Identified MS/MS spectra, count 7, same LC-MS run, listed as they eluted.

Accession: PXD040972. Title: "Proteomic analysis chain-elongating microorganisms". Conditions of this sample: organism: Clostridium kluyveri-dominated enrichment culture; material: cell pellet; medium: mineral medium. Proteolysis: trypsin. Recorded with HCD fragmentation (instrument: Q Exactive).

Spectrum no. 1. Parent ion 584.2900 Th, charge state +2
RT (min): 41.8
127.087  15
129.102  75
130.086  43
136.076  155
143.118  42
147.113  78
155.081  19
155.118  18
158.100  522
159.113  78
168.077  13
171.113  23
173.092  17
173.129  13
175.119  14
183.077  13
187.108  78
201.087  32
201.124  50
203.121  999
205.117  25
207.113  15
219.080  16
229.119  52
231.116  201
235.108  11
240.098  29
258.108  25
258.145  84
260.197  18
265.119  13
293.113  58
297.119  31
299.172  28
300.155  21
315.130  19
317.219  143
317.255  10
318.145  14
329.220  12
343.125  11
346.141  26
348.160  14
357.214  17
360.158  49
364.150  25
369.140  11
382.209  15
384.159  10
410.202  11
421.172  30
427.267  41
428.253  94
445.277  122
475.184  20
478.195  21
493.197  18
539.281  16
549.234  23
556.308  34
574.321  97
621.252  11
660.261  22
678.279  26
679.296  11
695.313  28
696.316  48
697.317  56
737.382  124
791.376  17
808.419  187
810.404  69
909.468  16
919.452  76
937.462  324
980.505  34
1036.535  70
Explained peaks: 147.11 = y1 +K, 260.20 = y2 +L, 317.22 = y3 +G, 445.28 = y4 +Q, 574.32 = y5 +E, 737.38 = y6 +Y, 808.42 = y7 +A, 937.46 = y8 +E, 1036.54 = y9 +V, 231.12 = b2 +MV, 360.16 = b3 +E, 129.10 = y1-H2O, 130.09 = y1-NH3, 427.27 = y4-H2O, 428.25 = y4-NH3, 556.31 = y5-H2O, 919.45 = y8-H2O, 203.12 = a2, 143.12 = internal GL-CO, 171.11 = internal GL, 173.09 = internal EA-CO, 183.08 = internal EA-H2O, 201.09 = internal EA, 201.12 = internal VE-CO, 207.11 = internal AY-CO, 229.12 = internal VE, 235.11 = internal AY, 240.10 = internal EQ-H2O, 258.11 = internal EQ, 265.12 = internal YE-CO, 293.11 = internal YE, 297.12 = internal EQG-H2O, 299.17 = internal QGL, 300.16 = internal VEA, 315.13 = internal EQG, 346.14 = internal EAY-H2O, 364.15 = internal EAY, 421.17 = internal YEQ, 478.20 = internal YEQG, 136.08 = immonium Y
Peptide: MVEAYEQGLK - high
Mods: none; Explained intensity: 71%; Bond coverage: 9 of 9; Precursor neutral mass: 1166.565 Da

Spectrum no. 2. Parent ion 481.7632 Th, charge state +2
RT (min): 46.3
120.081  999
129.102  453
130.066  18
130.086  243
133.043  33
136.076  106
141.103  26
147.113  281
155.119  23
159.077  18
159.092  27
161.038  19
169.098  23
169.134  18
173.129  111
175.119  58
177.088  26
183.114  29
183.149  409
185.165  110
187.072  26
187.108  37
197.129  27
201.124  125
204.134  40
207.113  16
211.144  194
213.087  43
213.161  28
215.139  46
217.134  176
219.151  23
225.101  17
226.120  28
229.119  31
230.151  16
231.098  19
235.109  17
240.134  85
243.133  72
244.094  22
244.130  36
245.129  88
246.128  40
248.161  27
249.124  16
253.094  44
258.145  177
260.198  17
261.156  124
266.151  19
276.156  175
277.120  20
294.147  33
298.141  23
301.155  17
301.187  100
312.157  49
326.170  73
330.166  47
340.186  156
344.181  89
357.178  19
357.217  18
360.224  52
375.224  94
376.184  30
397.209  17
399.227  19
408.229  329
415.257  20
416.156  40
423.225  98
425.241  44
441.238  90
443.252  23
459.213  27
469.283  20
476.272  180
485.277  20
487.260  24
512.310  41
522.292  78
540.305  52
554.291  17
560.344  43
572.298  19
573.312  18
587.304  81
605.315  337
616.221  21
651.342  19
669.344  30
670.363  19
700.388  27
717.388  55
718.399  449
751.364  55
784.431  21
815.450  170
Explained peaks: 147.11 = y1 +K, 276.16 = y2 +E, 375.22 = y3 +V, 476.27 = y4 +T, 605.32 = y5 +E, 718.40 = y6 +L, 815.45 = y7 +P, 408.23 = y7++, 245.13 = b2 +FP, 487.26 = b4 +LE, 129.10 = y1-H2O, 130.09 = y1-NH3, 258.15 = y2-H2O, 357.22 = y3-H2O, 587.30 = y5-H2O, 700.39 = y6-H2O, 399.23 = y7-H2O++, 217.13 = a2, 173.13 = internal TV-CO, 183.11 = internal TV-H2O, 183.15 = internal PL-CO, 201.12 = internal TV, 211.14 = internal PL, 213.09 = internal ET-H2O, 215.14 = internal LE-CO, 229.12 = internal VE, 231.10 = internal ET, 243.13 = internal LE, 312.16 = internal ETV-H2O, 326.17 = internal LET-H2O, 330.17 = internal ETV, 340.19 = internal PLE, 344.18 = internal LET, 441.24 = internal PLET, 443.25 = internal LETV, 459.21 = internal ETVE, 540.31 = internal PLETV, 669.34 = internal PLETVE, 120.08 = immonium F
Peptide: FPLETVEK - high
Mods: none; Explained intensity: 74%; Bond coverage: 7 of 7; Precursor neutral mass: 961.512 Da

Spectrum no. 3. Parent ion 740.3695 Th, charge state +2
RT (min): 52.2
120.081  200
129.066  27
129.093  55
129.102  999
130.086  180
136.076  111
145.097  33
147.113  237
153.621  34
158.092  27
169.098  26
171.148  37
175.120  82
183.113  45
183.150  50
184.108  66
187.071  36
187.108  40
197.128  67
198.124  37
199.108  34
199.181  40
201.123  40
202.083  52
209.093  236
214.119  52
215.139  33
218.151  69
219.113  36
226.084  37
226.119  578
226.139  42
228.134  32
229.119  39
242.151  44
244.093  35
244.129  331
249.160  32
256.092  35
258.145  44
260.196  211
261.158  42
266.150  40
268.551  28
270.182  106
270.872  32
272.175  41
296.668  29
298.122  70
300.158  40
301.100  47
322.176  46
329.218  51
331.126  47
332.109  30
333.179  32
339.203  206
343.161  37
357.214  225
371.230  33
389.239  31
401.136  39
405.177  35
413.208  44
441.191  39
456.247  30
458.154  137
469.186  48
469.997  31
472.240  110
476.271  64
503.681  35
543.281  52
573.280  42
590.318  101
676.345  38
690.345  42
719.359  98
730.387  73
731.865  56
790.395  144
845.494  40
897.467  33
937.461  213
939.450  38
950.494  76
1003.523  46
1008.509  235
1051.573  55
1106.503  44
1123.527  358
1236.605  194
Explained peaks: 147.11 = y1 +K, 260.20 = y2 +I, 389.24 = y3 +E, 476.27 = y4 +S, 590.32 = y5 +N, 719.36 = y6 +E, 790.40 = y7 +A, 937.46 = y8 +F, 1008.51 = y9 +A, 1123.53 = y10 +D, 1236.61 = y11 +I, 244.13 = b2 +DK, 357.21 = b3 +I, 472.24 = b4 +D, 543.28 = b5 +A, 690.35 = b6 +F, 129.10 = y1-H2O, 130.09 = y1-NH3, 371.23 = y3-H2O, 1106.50 = y10-NH3, 226.12 = b2-H2O, 339.20 = b3-H2O, 329.22 = a3, 731.87 = p-NH3++, 187.07 = internal DA, 201.12 = internal ID-CO, 202.08 = internal NS, 219.11 = internal AF, 226.08 = internal EN-H2O, 229.12 = internal ID, 244.09 = internal EN, 300.16 = internal IDA, 331.13 = internal ENS, 405.18 = internal DAFA, 120.08 = immonium F
Peptide: DKIDAFAENSEIK - high
Mods: none; Explained intensity: 65%; Bond coverage: 11 of 12; Precursor neutral mass: 1478.724 Da

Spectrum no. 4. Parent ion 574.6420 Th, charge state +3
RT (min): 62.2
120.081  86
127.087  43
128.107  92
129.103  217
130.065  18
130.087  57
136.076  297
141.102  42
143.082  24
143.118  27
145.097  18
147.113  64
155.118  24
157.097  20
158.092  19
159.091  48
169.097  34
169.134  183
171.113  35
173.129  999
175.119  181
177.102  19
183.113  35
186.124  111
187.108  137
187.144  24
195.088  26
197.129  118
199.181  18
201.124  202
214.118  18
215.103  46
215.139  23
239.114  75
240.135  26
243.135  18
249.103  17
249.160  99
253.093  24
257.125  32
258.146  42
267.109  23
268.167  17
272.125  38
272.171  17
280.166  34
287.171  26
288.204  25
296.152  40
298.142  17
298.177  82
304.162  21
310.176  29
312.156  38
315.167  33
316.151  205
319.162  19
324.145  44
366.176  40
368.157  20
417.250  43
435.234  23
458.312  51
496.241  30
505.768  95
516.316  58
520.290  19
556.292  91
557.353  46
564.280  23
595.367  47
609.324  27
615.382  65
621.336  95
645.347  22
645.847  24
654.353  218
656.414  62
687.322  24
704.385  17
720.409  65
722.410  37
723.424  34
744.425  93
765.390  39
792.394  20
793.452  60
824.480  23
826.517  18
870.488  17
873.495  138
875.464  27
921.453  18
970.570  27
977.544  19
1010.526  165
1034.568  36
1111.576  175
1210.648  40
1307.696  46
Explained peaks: 175.12 = y1 +R, 304.16 = y2 +E, 417.25 = y3 +I, 516.32 = y4 +V, 615.38 = y5 +V, 744.43 = y6 +E, 1010.53 = y8 +HE, 505.77 = y8++, 1111.58 = y9 +T, 556.29 = y9++, 1210.65 = y10 +V, 1307.70 = y11 +P, 654.35 = y11++, 201.12 = b2 +TV, 316.15 = b3 +D, 158.09 = y1-NH3, 645.35 = y11-H2O++, 183.11 = b2-H2O, 298.14 = b3-H2O, 765.39 = b14-H2O++, 173.13 = a2, 169.13 = internal VP-CO, 187.11 = internal VD-CO, 197.13 = internal VP, 215.10 = internal VD, 215.14 = internal IE-CO, 239.11 = internal TH, 243.14 = internal IE, 267.11 = internal HE, 280.17 = internal PVT-H2O, 298.18 = internal PVT, 312.16 = internal DVP, 368.16 = internal THE, 435.23 = internal PVTH, 564.28 = internal PVTHE, 645.85 = y11-H2O++ M+1
Peptide: TVDVPVTHEEVVIER - high
Mods: none; Explained intensity: 56%; Bond coverage: 12 of 14; Precursor neutral mass: 1720.904 Da

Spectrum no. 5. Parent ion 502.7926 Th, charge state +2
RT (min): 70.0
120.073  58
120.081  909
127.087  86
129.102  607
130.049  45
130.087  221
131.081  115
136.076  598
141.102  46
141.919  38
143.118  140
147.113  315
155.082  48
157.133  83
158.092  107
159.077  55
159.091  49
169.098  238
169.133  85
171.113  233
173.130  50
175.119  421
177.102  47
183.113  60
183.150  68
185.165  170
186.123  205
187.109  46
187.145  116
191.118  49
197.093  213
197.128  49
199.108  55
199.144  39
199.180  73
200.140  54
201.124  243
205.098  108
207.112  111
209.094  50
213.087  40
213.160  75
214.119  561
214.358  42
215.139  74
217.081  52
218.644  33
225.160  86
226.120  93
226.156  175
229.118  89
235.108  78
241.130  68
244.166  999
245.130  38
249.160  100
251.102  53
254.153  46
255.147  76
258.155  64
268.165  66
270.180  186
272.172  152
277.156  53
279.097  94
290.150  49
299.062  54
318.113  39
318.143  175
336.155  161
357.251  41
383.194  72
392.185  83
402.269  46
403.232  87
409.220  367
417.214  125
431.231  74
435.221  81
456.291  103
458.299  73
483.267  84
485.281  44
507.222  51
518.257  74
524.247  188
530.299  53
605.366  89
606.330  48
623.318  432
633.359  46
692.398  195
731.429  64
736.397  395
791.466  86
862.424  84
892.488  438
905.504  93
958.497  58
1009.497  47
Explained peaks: 147.11 = y1 +K, 244.17 = y2 +P, 357.25 = y3 +I, 458.30 = y4 +T, 605.37 = y5 +F, 692.40 = y6 +S, 791.47 = y7 +V, 905.50 = y8 +N, 214.12 = b2 +VN, 129.10 = y1-H2O, 130.09 = y1-NH3, 226.16 = y2-H2O, 197.09 = b2-NH3, 383.19 = b4-NH3, 186.12 = a2, 318.14 = internal SFT-H2O, 336.16 = internal SFT, 435.22 = internal VSFT, 120.08 = immonium F
Peptide: VNVSFTIPK - high
Mods: none; Explained intensity: 38%; Bond coverage: 8 of 8; Precursor neutral mass: 1003.571 Da

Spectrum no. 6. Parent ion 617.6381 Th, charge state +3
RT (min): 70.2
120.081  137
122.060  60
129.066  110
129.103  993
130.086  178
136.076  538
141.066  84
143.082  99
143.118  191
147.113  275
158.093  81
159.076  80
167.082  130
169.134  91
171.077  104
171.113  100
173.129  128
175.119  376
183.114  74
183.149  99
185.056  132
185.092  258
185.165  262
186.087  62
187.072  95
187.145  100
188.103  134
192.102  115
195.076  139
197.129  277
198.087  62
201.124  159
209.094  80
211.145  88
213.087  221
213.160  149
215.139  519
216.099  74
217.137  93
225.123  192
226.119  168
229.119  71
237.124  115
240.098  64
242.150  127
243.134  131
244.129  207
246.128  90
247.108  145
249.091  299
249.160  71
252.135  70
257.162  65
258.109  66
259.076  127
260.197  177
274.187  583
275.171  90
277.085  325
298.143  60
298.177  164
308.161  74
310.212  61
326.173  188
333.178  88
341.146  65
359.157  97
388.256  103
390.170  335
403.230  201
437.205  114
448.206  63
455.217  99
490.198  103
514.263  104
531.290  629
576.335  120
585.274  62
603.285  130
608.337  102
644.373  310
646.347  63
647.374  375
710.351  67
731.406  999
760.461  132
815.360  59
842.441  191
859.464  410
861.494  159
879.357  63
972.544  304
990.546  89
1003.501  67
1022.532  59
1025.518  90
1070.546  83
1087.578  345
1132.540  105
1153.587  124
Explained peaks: 175.12 = y1 +R, 274.19 = y2 +V, 403.23 = y3 +E, 531.29 = y4 +Q, 644.37 = y5 +I, 731.41 = y6 +S, 859.46 = y7 +Q, 972.54 = y8 +L, 1087.58 = y9 +D, 608.34 = y10++ +K, 277.09 = b2 +M[Oxidation]E, 390.17 = b3 +I, 879.36 = b7, 158.09 = y1-NH3, 257.16 = y2-NH3, 514.26 = y4-NH3, 842.44 = y7-NH3, 1070.55 = y9-NH3, 213.09 = b2-CH4SO, 259.08 = b2-H2O, 326.17 = b3-CH4SO, 815.36 = b7-CH4SO, 249.09 = a2, 359.16 = internal DKD, 490.20 = internal MDKD
Peptide: M[Oxidation]EIMDKDLQSIQEVR - high
Mods: oxidation on M1; Explained intensity: 38%; Bond coverage: 12 of 14; Precursor neutral mass: 1849.892 Da

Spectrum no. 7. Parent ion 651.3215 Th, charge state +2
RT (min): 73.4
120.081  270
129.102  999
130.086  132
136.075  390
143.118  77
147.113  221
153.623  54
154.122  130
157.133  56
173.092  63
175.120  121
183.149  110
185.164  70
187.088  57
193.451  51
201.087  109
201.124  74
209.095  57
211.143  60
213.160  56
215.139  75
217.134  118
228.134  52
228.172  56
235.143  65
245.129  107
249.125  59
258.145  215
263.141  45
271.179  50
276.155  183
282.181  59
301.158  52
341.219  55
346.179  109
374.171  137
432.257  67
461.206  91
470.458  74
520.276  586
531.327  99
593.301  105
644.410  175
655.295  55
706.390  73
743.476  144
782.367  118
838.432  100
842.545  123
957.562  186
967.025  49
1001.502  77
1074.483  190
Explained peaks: 147.11 = y1 +K, 276.16 = y2 +E, 1074.48 = y8, 228.17 = b2 +KV, 520.28 = b4 +YE, 782.37 = b6 +FD, 129.10 = y1-H2O, 130.09 = y1-NH3, 258.15 = y2-H2O, 211.14 = b2-NH3, 374.17 = internal PFE, 120.08 = immonium F, 136.08 = immonium Y
Peptide: KVYEFDPFEK - high
Mods: none; Explained intensity: 52%; Bond coverage: 5 of 9; Precursor neutral mass: 1300.628 Da